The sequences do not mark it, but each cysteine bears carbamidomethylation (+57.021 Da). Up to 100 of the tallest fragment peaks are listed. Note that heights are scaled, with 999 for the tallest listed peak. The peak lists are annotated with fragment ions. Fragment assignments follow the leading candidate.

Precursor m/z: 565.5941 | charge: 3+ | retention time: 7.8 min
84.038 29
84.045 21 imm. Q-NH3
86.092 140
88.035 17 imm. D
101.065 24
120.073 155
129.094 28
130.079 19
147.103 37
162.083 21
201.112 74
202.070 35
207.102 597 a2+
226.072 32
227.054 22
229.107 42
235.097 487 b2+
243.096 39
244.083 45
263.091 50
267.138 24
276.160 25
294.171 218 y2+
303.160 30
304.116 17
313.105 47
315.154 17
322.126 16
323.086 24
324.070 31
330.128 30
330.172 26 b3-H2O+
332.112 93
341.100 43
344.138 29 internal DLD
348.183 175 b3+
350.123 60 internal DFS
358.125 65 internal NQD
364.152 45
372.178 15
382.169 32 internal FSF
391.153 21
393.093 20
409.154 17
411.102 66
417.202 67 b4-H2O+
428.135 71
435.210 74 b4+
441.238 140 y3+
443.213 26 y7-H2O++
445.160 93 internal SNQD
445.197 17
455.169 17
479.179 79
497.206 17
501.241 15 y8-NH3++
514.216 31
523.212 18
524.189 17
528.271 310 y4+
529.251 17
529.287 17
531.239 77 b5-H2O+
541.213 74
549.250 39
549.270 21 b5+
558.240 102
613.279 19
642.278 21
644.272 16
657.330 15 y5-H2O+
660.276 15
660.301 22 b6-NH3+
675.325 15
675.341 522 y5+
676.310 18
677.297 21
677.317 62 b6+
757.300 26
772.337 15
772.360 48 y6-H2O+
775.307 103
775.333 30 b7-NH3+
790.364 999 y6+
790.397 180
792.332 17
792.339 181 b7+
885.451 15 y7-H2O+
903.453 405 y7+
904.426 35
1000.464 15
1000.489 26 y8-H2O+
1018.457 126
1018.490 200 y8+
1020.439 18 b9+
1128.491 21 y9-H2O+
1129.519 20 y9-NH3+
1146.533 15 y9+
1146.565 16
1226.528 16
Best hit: SFLSNQDLDFSFFK (prob. 99%)
Modified residues: none
Chemical formula: C80H111N17O24
Matched intensity: 67%
Cleavages seen: 11 of 13
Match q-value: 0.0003
Observed mass: 1693.760 Da

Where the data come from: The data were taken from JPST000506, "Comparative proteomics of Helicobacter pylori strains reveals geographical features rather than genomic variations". Recorded for this sample: organism: Helicobacter pylori. Enzyme: trypsin.